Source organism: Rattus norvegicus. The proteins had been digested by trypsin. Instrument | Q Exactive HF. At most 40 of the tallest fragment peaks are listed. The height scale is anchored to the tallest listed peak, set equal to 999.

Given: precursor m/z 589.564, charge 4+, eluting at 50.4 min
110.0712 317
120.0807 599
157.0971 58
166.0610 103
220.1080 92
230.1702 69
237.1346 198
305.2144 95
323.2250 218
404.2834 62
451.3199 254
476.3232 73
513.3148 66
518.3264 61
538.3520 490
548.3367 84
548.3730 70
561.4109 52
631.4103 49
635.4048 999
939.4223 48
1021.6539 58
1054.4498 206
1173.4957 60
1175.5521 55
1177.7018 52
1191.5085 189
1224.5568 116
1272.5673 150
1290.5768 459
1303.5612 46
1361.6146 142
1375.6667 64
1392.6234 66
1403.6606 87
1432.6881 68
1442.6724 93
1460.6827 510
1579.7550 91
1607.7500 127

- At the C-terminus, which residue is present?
  Lysine, i.e. K.

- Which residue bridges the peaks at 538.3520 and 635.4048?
  A residue mass of 97.0528, that of proline (P), matches the observed gap of 97.0528.

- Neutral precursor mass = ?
  It is 2354.227 Da, since (m/z − 1.00728) × 4 gives that value.

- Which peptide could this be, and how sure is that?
  (tmtpro)-VHSDSETDDIGFIPSK(tmtpro)
How sure: 99%

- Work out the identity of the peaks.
  Imm-H 110.0712, Imm-F 120.0807, cleaved tag 305.2144, b1 404.2834, y1 451.3199, y2 538.3520, y3 635.4048, b8 1175.5521, b9-H2O 1272.5673, b9 1290.5768, a10 1375.6667, b10 1403.6606, a11 1432.6881, b11-H2O 1442.6724, b11 1460.6827, a12 1579.7550, b12 1607.7500